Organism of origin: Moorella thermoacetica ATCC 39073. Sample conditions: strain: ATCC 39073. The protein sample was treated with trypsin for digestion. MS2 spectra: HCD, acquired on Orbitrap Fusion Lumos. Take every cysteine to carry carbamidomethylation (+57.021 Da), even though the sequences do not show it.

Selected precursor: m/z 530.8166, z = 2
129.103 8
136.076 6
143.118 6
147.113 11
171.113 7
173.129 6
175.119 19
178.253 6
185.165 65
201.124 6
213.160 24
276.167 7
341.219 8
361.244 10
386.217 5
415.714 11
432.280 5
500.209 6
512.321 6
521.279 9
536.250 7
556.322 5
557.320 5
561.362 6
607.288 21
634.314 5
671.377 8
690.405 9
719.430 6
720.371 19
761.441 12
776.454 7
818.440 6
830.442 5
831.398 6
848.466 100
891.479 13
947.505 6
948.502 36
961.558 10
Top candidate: VLSAETVTLK - very high
Modified residues: none
Molecular formula: C47H85N11O16
Calculated mass: 1059.6176 Da
Precursor mass error: +1.0 ppm
Peak assignments: {"848.466": "y8", "185.165": "a2", "213.160": "b2", "761.441": "y7", "147.113": "y1", "961.558": "y9", "361.244": "y3", "690.405": "y6", "129.103": "y1-H2O", "173.129": "internal-LS-CO", "561.362": "y5", "201.124": "internal-LS"}
Probable co-eluting peptide: IVQIAMETR, 2+, precursor 530.79. Ions: y1 175.119, y2 276.167, b3 341.219, y4 536.250, y5 607.288, y6 720.371